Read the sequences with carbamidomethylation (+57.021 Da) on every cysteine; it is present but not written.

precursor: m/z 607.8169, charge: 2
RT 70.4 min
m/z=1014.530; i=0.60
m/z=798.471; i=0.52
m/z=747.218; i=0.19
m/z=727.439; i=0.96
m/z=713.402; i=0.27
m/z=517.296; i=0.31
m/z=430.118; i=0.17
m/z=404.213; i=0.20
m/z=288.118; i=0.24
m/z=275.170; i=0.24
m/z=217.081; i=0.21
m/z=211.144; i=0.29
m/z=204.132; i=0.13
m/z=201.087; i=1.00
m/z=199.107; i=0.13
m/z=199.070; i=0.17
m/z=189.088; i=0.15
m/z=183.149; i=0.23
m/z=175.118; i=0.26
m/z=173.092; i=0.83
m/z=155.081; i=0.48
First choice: AESEAPIIEAGK
Est. probability: 0.99
Not ruled out: none
Mods: none; Molecular formula: C52H87N13O20; Mass error: +0.2 ppm; Backbone bonds with an ion: 8 of 11; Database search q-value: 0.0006
Fragment matches:
m/z=1014.530; i=0.60; annotation=y10
m/z=798.471; i=0.52; annotation=y8
m/z=747.218; i=0.19; annotation=unknown
m/z=727.439; i=0.96; annotation=y7
m/z=713.402; i=0.27; annotation=unknown
m/z=517.296; i=0.31; annotation=y5
m/z=430.118; i=0.17; annotation=unknown
m/z=404.213; i=0.20; annotation=y4
m/z=288.118; i=0.24; annotation=b3
m/z=275.170; i=0.24; annotation=y3
m/z=217.081; i=0.21; annotation=ES internal
m/z=211.144; i=0.29; annotation=PI internal
m/z=204.132; i=0.13; annotation=y2
m/z=201.087; i=1.00; annotation=b2
m/z=199.107; i=0.13; annotation=unknown
m/z=199.070; i=0.17; annotation=ES-H2O internal
m/z=189.088; i=0.15; annotation=ES-CO internal
m/z=183.149; i=0.23; annotation=PI-CO internal
m/z=175.118; i=0.26; annotation=unknown
m/z=173.092; i=0.83; annotation=a2
m/z=155.081; i=0.48; annotation=unknown

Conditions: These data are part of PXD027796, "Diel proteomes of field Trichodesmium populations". Experimental condition: organism: Trichodesmium; material: colonies of mixed morphology; setting: open ocean surface, subtropical Atlantic; extract: SDS protein extract, tryptic digest. The digest was prepared with trypsin. Recorded on Q Exactive HF.